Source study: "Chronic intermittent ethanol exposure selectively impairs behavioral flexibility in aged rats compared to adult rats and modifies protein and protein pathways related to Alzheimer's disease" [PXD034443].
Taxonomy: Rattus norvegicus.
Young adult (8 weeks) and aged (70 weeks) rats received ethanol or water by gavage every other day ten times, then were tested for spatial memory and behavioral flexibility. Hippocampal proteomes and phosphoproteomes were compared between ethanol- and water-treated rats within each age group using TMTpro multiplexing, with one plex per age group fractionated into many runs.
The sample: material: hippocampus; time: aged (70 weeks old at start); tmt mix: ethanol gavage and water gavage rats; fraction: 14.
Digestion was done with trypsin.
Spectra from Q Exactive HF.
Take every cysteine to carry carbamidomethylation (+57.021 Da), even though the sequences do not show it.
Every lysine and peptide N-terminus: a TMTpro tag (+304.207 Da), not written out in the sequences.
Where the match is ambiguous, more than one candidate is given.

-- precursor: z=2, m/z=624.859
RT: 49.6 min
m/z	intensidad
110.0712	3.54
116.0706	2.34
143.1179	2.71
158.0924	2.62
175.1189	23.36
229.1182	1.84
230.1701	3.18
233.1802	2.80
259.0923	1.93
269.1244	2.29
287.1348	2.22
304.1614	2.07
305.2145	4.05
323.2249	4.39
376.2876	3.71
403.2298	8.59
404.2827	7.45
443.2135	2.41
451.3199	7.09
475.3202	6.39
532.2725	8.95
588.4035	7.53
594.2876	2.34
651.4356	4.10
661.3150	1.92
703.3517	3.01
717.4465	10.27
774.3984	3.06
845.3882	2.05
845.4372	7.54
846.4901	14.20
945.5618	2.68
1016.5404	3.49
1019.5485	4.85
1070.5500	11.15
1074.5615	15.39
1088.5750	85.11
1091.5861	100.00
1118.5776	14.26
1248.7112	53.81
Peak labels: 175.1189 y1 +R, 304.1614 y2 +E, 403.2298 y3 +V, 532.2725 y4 +E, 661.3150 y5 +E, 774.3984 y6 +L, 845.4372 y7 +A, 404.2827 b1 +V, 475.3202 b2 +A, 588.4035 b3 +L, 717.4465 b4 +E, 846.4901 b5 +E, 945.5618 b6 +V, 158.0924 y1-NH3, 287.1348 y2-NH3, 376.2876 a1, 1248.7112 precursor, 443.2135 ALEE internal, 305.2145 tag ion
Candidate: VALEEVER - 99%
Modified residues: only the fixed ones
Chemical formula: C48[13C]7H94N12[15N]2O18
Monoisotopic mass: 1247.7046 Da
Stretches of unproven order: none